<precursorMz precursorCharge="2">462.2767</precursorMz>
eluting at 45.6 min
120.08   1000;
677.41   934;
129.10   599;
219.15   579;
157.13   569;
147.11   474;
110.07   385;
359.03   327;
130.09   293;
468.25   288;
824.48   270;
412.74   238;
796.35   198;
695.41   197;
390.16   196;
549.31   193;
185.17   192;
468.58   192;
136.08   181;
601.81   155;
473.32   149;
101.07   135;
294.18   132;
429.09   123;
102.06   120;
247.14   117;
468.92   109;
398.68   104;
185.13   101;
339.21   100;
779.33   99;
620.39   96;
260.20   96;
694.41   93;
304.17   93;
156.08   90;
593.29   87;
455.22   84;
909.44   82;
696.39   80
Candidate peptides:
1) VFGFVARK: 0.99
Modifications: none
Cleavages seen: 5 of 7
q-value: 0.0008
Fragment assignments:
120.08  imm. F
129.10  y(1)-H2O
130.09  y(1)-NH3
147.11  y(1)
219.15  a(2)
247.14  b(2)
304.17  b(3)
339.21  y(6)++
412.74  y(7)++
473.32  y(4)
620.39  y(5)
677.41  y(6)
824.48  y(7)

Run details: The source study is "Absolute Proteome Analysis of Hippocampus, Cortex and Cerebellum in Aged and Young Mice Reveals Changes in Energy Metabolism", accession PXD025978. Sample from Mus musculus. Recorded for this sample: strain: C57BL/10J; extract: SDS lysate, MED FASP LysC and trypsin digest. Enzyme used for proteolysis: trypsin. Fragment spectra were generated by HCD and measured on Q Exactive HF.